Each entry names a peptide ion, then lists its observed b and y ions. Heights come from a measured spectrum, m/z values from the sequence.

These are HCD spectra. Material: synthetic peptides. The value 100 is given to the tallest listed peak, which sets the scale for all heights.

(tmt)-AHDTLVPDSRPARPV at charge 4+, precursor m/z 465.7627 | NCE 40
118.086 3 y1
215.139 22 y2
219.637 35 b2++
270.169 4 y5++
277.150 47 b3++
301.207 25 b1
327.674 42 b4++
391.735 100 y7++
438.266 25 b2
442.277 4 y4
449.249 7 y8++
497.775 44 y9++
539.330 39 y5
547.309 13 y10++
553.293 23 b3
603.851 8 y11++
654.341 18 b4
767.425 7 b5

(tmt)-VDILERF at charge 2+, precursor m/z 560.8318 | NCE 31
166.086 19 y1
322.187 41 y2
329.239 19 b1
444.266 100 b2
478.292 67 b6++
557.350 55 b3
564.314 12 y4
670.434 78 b4
677.398 89 y5
792.425 42 y6
799.476 87 b5

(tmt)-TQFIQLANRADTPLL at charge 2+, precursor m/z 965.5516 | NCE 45
132.102 3 y1
245.186 13 y2
331.218 75 b1
342.239 13 y3
443.286 2 y4
459.276 100 b2
606.345 97 b3
651.380 2 b9++
719.429 46 b4
744.412 8 b11++
785.452 3 y7
847.488 50 b5
960.572 9 b6
970.532 4 y9
1031.609 5 b7
1083.616 2 y10
1145.652 3 b8
1211.674 3 y11

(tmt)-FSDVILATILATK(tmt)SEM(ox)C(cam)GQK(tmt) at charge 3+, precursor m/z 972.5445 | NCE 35
376.276 64 y1
377.239 27 b1
464.271 8 b2
504.334 6 y2
561.356 24 y3
579.298 100 b3
678.366 57 b4
721.386 23 y4
791.450 73 b5
807.423 7 y10++
863.965 6 y11++
904.534 45 b6
916.568 16 b13++
920.507 7 y12++
960.085 7 b14++
971.031 8 y13++
975.571 44 b7
1024.606 21 b15++
1076.619 21 b8
1084.496 13 y7
1119.634 8 y16++
1270.679 7 b19++
1302.787 16 b10

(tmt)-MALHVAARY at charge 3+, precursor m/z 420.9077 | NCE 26
182.081 1 y1
341.699 39 b4++
358.696 14 y6++
361.211 3 b1
391.233 5 b5++
409.219 7 y3
426.752 3 b6++
432.248 24 b2
480.257 65 y4
545.332 100 b3
579.325 68 y5
682.391 11 b4
716.384 7 y6

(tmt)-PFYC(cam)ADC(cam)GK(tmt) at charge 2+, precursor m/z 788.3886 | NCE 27
376.276 16 y1
433.297 14 y2
474.291 32 b2
593.328 100 y3
637.355 31 b3
708.355 20 y4
797.385 16 b4
868.422 9 b5
939.423 30 y6
983.449 62 b6
1102.486 18 y7
1143.480 5 b7
1200.502 4 b8
1249.554 6 y8

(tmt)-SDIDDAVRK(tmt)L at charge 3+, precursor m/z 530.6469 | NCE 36
132.102 1 y1
317.202 4 b1
323.234 1 y3++
372.768 1 y4++
408.287 100 y5++
432.229 21 b2
465.800 65 y6++
489.360 15 y2
523.314 2 y7++
545.313 5 b3
551.291 3 b8++
579.856 20 y8++
637.369 4 y9++
660.340 40 b4
775.367 46 b5
846.404 11 b6
945.473 2 b7